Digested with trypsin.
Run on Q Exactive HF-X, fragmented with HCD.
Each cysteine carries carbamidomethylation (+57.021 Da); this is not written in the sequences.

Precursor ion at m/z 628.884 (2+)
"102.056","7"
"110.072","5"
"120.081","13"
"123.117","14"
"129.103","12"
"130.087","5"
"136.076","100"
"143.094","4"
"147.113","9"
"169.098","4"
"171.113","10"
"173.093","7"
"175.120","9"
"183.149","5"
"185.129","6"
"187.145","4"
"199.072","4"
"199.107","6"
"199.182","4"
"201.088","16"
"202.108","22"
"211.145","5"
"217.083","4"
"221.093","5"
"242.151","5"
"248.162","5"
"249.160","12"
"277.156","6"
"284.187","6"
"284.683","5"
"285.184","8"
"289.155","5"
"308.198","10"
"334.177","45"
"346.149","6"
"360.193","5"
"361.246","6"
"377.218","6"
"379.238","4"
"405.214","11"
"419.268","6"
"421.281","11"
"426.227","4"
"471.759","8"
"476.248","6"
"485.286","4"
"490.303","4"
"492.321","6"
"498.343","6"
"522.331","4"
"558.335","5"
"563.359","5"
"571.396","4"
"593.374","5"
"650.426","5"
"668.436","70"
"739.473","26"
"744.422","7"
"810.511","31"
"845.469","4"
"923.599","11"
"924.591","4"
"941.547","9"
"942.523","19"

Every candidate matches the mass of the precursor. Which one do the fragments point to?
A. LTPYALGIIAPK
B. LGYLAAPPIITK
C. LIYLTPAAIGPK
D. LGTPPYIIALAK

Selected: B, LGYLAAPPIITK. Matched b and y ions stand at 1 for A, 9 for B, 1 for C and 2 for D.

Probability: 99%
Peak annotations:
ion	m/z
y1-H2O	129.103
y1-NH3	130.087
Imm-Y	136.076
y1	147.113
int. AP	169.098
b2	171.113
int. PI-CO	183.149
int. LA	185.129
int. PI	211.145
int. GY	221.093
y2	248.162
int. YL-CO	249.160
int. YL	277.156
int. PPI	308.198
b3	334.177
y3	361.246
int. APPI	379.238
int. GYLA	405.214
int. PPII	421.281
int. PPIIT	522.331
y6-H2O	650.426
y6	668.436
y7	739.473
y8	810.511
y9	923.599